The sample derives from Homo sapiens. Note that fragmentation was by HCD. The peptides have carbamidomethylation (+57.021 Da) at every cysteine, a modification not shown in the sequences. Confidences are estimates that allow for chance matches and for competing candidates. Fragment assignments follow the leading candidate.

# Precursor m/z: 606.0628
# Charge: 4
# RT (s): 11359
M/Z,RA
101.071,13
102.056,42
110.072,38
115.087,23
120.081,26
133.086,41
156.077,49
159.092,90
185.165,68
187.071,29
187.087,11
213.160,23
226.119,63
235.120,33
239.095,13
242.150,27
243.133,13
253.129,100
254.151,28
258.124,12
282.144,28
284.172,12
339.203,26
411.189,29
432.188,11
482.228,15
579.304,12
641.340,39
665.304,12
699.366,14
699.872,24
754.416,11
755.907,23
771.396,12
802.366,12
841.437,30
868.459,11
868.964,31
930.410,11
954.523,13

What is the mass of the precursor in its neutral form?
2420.222 Da; that is (m/z − 1.00728) times 4.

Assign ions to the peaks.
| m/z | ion |
|---|---|
| 156.08 | y1 +H |
| 253.13 | y2 +P |
| 665.30 | y6 |
| 802.37 | y7 +H |
| 930.41 | y8 +Q |
| 699.37 | y12 2+ |
| 755.91 | y13 2+ +L |
| 868.46 | y15 2+ +PQ |
| 579.30 | y15 3+ |
| 641.34 | y16 3+ +W |
| 187.07 | b2 +EG |
| 235.12 | y2-H2O |
| 282.14 | b3-H2O |
| 411.19 | b4-H2O |
| 482.23 | b5-H2O |
| 102.06 | a1 |
| 226.12 | internal PQ |
| 242.15 | internal QL |
| 243.13 | internal LE |
| 258.12 | internal AW |
| 339.20 | internal PQL |
| 101.07 | immonium Q |
| 110.07 | immonium H |
| 159.09 | immonium W |

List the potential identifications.
EGLEAWPQLLQLLQHSTHSPH [0.99]

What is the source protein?
Importin-4 (IPO4, Q8TEX9), residues 111 to 131.

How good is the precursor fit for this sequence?
The m/z calculates to 606.0632, so the error is -0.7 ppm.

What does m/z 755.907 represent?
What appears at m/z 755.907 is y13 2+, namely the last 13 residues (LLQLLQHSTHSPH), charge 2+.